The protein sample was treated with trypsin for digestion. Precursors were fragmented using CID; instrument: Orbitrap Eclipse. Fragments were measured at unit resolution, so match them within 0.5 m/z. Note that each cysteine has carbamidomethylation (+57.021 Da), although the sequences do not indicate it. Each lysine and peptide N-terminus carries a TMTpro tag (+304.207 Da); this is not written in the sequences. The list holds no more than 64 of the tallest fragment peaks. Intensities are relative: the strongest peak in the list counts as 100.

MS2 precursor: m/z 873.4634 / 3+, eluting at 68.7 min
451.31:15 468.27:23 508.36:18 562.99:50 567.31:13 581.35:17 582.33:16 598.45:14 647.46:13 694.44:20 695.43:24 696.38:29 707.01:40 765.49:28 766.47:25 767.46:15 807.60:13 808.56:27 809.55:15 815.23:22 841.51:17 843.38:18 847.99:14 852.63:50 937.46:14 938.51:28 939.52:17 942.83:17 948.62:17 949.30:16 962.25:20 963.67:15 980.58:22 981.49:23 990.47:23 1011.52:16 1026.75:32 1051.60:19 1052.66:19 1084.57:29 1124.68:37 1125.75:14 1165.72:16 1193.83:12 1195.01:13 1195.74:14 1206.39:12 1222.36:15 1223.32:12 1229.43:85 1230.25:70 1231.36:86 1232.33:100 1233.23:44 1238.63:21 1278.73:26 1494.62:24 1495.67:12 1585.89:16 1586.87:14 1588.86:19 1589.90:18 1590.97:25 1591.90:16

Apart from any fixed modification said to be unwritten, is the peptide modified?
None.

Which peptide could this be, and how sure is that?
FDEFFSEGCAPGSKK 99%

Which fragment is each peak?
451.31 [y(1)], 562.99 [y(5)^2+], 567.31 [b(2)], 598.45 [y(6)^2+], 696.38 [b(3)], 707.01 [y(8)^2+], 815.23 [y(10)^2+], 843.38 [b(4)], 962.25 [y(12)^2+], 990.47 [b(5)], 1026.75 [y(13)^2+], 1124.68 [y(5)], 1125.75 [y(5) isotope], 1195.74 [y(6)], 1206.39 [b(7)], 1494.62 [b(10)], 1495.67 [b(10) isotope]